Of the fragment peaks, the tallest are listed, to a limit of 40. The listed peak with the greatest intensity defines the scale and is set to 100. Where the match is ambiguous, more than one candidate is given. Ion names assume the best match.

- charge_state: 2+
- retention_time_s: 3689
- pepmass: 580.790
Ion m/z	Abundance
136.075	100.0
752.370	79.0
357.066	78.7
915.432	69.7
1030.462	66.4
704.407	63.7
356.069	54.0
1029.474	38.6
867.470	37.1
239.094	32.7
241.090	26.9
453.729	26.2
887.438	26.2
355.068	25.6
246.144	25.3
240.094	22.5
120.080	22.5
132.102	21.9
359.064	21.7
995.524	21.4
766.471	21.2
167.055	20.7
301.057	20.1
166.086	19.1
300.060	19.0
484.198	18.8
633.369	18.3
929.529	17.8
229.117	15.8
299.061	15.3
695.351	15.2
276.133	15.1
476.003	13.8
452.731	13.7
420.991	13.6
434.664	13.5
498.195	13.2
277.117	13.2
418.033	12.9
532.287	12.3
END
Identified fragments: y1 +L 132.102 | y2 +N 246.144 | b4 532.287 | b5 +Y 695.351 | b6 +G 752.370 | b7 +Y 915.432 | b8 +N 1029.474 | y2-NH3 229.117 | y8-NH3 1030.462 | a7 887.438 | internal YGYN 498.195 | Imm-F 120.080 | Imm-Y 136.075
Proposed peptides:
- IRFDYGYNL (very high)
Intensity explained: 43% | Bond coverage: 5 of 8 | From protein: GPI-specific phospholipase A2-like PGAP3 (PGAP3, Q96FM1) | Protein positions: 217-225 | Protein's organism: Homo sapiens | Precursor neutral mass: 1159.565 Da

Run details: The sample is from Homo sapiens. The sample: material: tumor tissue; clinical group: clear cell renal cell carcinoma; extract: HLA class I peptides (W6/32 immunoprecipitation). The samples were not digested with a protease. Fragmentation by HCD; spectra measured on LTQ Orbitrap.